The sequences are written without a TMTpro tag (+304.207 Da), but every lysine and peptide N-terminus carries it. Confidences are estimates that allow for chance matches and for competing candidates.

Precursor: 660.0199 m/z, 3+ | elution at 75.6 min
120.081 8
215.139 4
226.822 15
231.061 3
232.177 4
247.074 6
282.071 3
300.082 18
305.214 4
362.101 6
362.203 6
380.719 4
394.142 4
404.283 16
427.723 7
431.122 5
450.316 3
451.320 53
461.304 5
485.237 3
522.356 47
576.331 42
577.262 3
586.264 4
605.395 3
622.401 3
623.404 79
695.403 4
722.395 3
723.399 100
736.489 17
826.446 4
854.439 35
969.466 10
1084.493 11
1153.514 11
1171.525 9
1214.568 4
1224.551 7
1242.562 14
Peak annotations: y1 at 451.320, y2 at 522.356, y3 at 623.404, y4 at 736.489, b1 at 404.283, b2 at 461.304, b3 at 576.331, b4 at 723.399, b5 at 854.439, b6 at 969.466, b7 at 1084.493, b8 at 1171.525, b9 at 1242.562, y3-H2O at 605.395, b8-H2O at 1153.514, b9-H2O at 1224.551, a4 at 695.403, a5 at 826.446, a9 at 1214.568, int IT at 215.139, int DD at 231.061, int MD at 247.074, int MDD at 362.101, int N(+0.98)FM at 394.142, imm. F at 120.081, tag ion at 305.214
Sequence: VGN(+0.98)FMDDSAITAK (0.99)
Modifications: deamidation on N3 | Calculated mass: 1977.0374 Da | Mass error: +0.2 ppm | Order not shown by the fragments: none

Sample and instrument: Protease: trypsin. These spectra were measured on Orbitrap Fusion Lumos.